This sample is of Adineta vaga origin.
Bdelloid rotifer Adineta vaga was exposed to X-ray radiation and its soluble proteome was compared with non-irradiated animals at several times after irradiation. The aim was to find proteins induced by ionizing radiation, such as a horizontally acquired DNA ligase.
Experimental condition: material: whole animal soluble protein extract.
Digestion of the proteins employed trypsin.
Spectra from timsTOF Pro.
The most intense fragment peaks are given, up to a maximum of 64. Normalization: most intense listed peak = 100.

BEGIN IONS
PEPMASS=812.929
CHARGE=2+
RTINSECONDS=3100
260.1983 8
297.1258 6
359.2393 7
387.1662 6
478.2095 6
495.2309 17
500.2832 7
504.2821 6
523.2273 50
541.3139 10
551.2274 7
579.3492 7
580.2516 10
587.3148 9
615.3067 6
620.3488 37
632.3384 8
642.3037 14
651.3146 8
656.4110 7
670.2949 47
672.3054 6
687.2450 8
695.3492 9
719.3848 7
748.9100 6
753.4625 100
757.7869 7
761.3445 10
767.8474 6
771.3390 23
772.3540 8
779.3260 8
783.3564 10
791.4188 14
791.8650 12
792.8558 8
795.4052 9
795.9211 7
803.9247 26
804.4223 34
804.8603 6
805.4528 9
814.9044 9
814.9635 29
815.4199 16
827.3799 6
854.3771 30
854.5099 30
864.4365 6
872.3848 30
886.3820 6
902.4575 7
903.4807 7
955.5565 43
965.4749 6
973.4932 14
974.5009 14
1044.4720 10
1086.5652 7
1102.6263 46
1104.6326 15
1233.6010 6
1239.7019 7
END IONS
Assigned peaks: y3 359.2393 | a4 495.2309 | b4 523.2273 | int PPSILA 579.3492 | y11(2+) 620.3488 | a5 642.3037 | y6 656.4110 | b5 670.2949 | y7 753.4625 | b6 771.3390 | prec-H2O(2+) 803.9247 | prec-NH3(2+) 804.4223 | b7-H2O 854.3771 | y8 854.5099 | b7 872.3848 | y9 955.5565 | y10 1102.6263 | y11 1239.7019
Proposed sequence: [Acetyl]-SQQHFTTPPSILAR
Reliability: near certain
Also possible: none found
Modifications: acetylation on the N-terminus | Theoretical neutral mass: 1623.8369 Da | Neutral mass: 1623.843 Da | Residues the ladder does not order: S1-Q3, P9-I11, L12-R14